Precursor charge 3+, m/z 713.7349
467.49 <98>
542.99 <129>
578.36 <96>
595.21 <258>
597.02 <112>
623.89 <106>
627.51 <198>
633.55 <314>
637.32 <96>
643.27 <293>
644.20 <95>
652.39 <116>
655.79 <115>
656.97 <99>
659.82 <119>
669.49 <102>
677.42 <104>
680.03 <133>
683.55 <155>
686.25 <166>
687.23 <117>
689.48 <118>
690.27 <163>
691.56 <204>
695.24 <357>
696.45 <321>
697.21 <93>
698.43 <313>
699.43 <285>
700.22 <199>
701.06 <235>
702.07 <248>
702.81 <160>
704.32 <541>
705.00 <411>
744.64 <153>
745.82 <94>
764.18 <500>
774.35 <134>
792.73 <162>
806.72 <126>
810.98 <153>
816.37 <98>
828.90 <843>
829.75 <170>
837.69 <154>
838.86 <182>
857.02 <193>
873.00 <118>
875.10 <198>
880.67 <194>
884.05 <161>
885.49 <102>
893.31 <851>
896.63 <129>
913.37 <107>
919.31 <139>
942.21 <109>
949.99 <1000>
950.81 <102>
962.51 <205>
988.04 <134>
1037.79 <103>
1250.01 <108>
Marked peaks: 542.99 -> y9 2+; 643.27 -> y11 2+; 764.18 -> y13 2+; 828.90 -> y14 2+; 893.31 -> y15 2+; 949.99 -> y16 2+; 633.55 -> y16 3+; 698.43 -> b12 2+
Ranking:
1. QLLEELEAELVKLEQNLK (0.90)
Monoisotopic mass: 2138.1835 Da
Backbone bonds with an ion: 7 of 17
Neutral mass: 2138.183 Da
Order taken from the database: Q1-L2, L6-E7, A8-E9, L10-K12, L13-K18

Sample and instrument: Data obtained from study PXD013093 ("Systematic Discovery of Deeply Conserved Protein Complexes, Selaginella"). The sample was taken from Selaginella moellendorffii. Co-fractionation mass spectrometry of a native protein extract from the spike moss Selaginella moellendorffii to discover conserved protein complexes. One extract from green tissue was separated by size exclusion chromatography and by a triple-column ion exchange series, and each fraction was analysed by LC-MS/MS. Experimental condition: run type: fraction series; material: green tissue; extract: native protein extract, size exclusion chromatography; fraction: SEC fraction 23. Protease used: trypsin. Tandem mass spectra were obtained on Orbitrap Fusion Lumos. MS2 resolution: low (0.5 m/z tolerance).